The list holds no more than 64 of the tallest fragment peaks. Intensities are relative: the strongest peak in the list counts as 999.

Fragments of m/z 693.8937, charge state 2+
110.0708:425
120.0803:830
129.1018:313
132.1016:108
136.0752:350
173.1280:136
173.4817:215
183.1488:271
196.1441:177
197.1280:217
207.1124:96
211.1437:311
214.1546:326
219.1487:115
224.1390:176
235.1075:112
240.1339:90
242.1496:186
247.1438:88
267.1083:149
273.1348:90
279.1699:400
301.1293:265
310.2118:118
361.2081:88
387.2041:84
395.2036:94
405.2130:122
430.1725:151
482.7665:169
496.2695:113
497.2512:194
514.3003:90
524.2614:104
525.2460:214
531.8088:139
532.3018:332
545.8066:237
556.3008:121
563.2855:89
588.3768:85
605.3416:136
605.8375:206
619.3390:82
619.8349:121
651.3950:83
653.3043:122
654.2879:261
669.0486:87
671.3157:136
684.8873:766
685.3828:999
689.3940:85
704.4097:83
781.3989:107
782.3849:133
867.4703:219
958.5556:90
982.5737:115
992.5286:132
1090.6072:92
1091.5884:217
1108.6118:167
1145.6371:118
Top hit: QLYHEKPLVFL
Certainty: 0.99
Also possible: none in contention
Modified residues: none
Mass error: +1.5 ppm
Share of listed intensity explained: 72%
Bonds covered: 6 of 10
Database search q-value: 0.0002
Species: Homo sapiens
Precursor neutral mass: 1385.773 Da
Ions assigned:
110.0708:425 (imm(H))
120.0803:830 (imm(F))
129.1018:313 (?)
132.1016:108 (y1)
136.0752:350 (imm(Y))
173.1280:136 (?)
173.4817:215 (?)
183.1488:271 (internal PL-CO)
196.1441:177 (?)
197.1280:217 (?)
207.1124:96 (?)
211.1437:311 (internal PL)
214.1546:326 (a2)
219.1487:115 (internal VF-CO)
224.1390:176 (b2-H2O)
235.1075:112 (?)
240.1339:90 (?)
242.1496:186 (b2)
247.1438:88 (internal VF)
267.1083:149 (internal HE)
273.1348:90 (internal YH-CO)
279.1699:400 (y2)
301.1293:265 (internal YH)
310.2118:118 (internal PLV)
361.2081:88 (?)
387.2041:84 (b3-H2O)
395.2036:94 (internal HEK)
405.2130:122 (b3)
430.1725:151 (internal YHE)
482.7665:169 (?)
496.2695:113 (b8-H2O(2+))
497.2512:194 (?)
514.3003:90 (?)
524.2614:104 (b4-H2O)
525.2460:214 (b4-NH3)
531.8088:139 (?)
532.3018:332 (?)
545.8066:237 (b9-H2O(2+))
556.3008:121 (?)
563.2855:89 (?)
588.3768:85 (y5)
605.3416:136 (?)
605.8375:206 (?)
619.3390:82 (b10-H2O(2+))
619.8349:121 (b10-NH3(2+))
651.3950:83 (?)
653.3043:122 (b5-H2O)
654.2879:261 (b5-NH3)
669.0486:87 (?)
671.3157:136 (b5)
684.8873:766 (p-H2O(2+))
685.3828:999 (p-NH3(2+))
689.3940:85 (?)
704.4097:83 (?)
781.3989:107 (b6-H2O)
782.3849:133 (b6-NH3)
867.4703:219 (?)
958.5556:90 (?)
982.5737:115 (y8)
992.5286:132 (b8-NH3)
1090.6072:92 (b9-H2O)
1091.5884:217 (b9-NH3)
1108.6118:167 (b9)
1145.6371:118 (y9)

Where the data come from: Taxon: Homo sapiens. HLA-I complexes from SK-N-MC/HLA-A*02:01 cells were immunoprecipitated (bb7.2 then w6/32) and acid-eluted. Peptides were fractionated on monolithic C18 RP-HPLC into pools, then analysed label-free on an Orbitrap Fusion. There was no protease digestion in this experiment. Mass spectrometer Orbitrap Fusion, fragmentation HCD.